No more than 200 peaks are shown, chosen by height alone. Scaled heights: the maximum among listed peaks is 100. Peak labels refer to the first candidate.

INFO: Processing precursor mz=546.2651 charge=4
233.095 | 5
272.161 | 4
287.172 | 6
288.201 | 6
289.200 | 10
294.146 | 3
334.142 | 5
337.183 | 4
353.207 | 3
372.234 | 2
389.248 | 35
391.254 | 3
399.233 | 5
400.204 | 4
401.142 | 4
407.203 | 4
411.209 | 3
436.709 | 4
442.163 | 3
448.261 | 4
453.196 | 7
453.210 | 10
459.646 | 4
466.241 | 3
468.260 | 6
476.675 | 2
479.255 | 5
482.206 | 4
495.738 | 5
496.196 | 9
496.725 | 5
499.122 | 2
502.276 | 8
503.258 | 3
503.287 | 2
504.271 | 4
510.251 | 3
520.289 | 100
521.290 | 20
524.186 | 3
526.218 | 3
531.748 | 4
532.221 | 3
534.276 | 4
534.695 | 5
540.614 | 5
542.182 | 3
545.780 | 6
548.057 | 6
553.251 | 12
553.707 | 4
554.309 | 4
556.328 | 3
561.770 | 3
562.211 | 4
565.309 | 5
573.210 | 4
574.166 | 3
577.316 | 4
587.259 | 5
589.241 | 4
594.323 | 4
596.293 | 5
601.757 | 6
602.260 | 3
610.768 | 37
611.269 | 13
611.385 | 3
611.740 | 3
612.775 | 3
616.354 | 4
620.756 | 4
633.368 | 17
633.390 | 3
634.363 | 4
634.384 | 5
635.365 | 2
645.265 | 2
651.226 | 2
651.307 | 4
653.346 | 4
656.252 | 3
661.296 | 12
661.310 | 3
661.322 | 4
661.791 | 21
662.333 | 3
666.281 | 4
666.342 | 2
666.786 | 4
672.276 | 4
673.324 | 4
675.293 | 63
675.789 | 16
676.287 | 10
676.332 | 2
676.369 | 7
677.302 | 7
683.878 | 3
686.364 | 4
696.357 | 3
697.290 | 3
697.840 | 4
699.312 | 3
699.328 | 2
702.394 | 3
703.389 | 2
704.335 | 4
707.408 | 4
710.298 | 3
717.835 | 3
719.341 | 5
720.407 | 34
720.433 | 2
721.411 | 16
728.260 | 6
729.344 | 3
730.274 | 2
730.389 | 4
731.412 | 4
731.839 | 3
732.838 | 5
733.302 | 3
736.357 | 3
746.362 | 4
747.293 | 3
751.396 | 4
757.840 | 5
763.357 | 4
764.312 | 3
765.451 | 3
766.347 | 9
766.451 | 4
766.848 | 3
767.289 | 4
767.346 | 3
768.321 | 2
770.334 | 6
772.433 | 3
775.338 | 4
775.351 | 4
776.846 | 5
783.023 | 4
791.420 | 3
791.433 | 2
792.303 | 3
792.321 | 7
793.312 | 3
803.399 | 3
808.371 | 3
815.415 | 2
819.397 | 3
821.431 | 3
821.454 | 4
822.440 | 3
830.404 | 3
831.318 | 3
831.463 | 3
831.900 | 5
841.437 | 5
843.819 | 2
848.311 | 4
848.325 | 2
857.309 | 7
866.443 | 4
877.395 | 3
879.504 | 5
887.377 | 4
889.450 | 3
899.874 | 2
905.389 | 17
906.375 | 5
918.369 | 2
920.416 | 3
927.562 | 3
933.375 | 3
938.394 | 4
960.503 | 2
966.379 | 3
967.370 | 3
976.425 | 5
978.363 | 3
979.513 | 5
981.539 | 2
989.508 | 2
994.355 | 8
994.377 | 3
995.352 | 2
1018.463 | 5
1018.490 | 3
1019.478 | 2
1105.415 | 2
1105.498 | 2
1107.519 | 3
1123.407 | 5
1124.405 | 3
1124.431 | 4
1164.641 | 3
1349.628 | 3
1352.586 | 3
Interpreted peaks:
int. MT: 233.095
y2: 288.201
y3: 389.248
b7++: 453.196
int. DHIS: 453.210
y4-H2O: 502.276
y4-NH3: 503.258
y4: 520.289
y4 isotope: 521.290
b9++: 553.251
b10-H2O++: 601.757
b10-H2O++ isotope: 602.260
b10++: 610.768
b10++ isotope: 611.269
y5-NH3: 616.354
y5: 633.368
b11-H2O++: 666.281
b11-H2O++ isotope: 666.786
b11++: 675.293
b11++ isotope: 675.789
b11++ 2nd isotope: 676.287
y6-H2O: 702.394
y6: 720.407
y6 isotope: 721.411
b12++: 731.839
b13-H2O++: 766.347
b13-H2O++ isotope: 766.848
b13-H2O++ 2nd isotope: 767.346
b6: 768.321
b13++: 775.351
b14++: 831.900
a7: 877.395
b7-H2O: 887.377
b7: 905.389
b8: 1018.463
b9: 1105.498
First choice: LIEHC[+57.0215]DHISDEISIMTLR - 0.99
Modifications: carbamidomethylation on C5; Molecular formula: C92H152N26O31S2; Calculated monoisotopic mass: 2181.0558 Da; Mass error: -11.2 ppm; Cleavages seen: 11 of 17; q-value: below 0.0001; Protein match: FHF complex subunit HOOK interacting protein 2A (FHIP2A, Q5W0V3); Residues: 456-473; Neutral mass: 2181.031 Da

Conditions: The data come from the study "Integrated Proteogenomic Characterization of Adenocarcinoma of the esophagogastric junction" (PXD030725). Sample species: Homo sapiens. The sample: material: esophagogastric junction tissue. The proteins underwent trypsin digestion. Tandem mass spectra were obtained on autoflex.